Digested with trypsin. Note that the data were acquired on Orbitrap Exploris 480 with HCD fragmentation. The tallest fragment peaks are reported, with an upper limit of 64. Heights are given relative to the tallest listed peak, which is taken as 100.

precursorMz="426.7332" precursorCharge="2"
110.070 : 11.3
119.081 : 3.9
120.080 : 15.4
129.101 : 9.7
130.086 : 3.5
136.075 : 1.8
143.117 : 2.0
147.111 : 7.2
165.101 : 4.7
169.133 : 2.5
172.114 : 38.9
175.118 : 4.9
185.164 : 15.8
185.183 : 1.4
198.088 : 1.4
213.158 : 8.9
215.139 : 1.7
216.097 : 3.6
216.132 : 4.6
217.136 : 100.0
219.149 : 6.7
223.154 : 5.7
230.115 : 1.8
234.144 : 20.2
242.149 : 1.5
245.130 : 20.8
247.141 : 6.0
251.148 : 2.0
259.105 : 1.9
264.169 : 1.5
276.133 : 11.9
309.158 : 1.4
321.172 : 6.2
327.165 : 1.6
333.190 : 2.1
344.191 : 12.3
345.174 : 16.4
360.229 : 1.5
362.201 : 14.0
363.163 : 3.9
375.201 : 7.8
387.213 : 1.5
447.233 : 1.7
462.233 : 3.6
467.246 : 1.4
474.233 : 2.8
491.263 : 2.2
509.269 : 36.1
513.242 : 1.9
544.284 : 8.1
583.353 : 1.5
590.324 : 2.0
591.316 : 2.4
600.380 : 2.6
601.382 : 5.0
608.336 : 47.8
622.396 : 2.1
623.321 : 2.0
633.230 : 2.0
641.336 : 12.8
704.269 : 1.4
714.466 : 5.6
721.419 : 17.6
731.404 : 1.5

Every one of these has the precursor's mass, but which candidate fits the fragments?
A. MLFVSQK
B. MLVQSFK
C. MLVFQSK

Answer: C, MLVFQSK.

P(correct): 0.99
Fragment ions: immonium F 120.080, y1-H2O 129.101, y1-NH3 130.086, y1 147.111, int. LV-CO 185.164, int. QS-H2O 198.088, int. LV 213.158, int. QS 216.097, y2-H2O 216.132, a2 217.136, int. VF-CO 219.149, y2 234.144, b2 245.130, int. VF 247.141, int. FQ 276.133, y3-H2O 344.191, y3-NH3 345.174, y3 362.201, int. FQS 363.163, int. VFQ 375.201, int. VFQS 462.233, b4 491.263, y4 509.269, y5-H2O 590.324, y5-NH3 591.316, y5 608.336, y6 721.419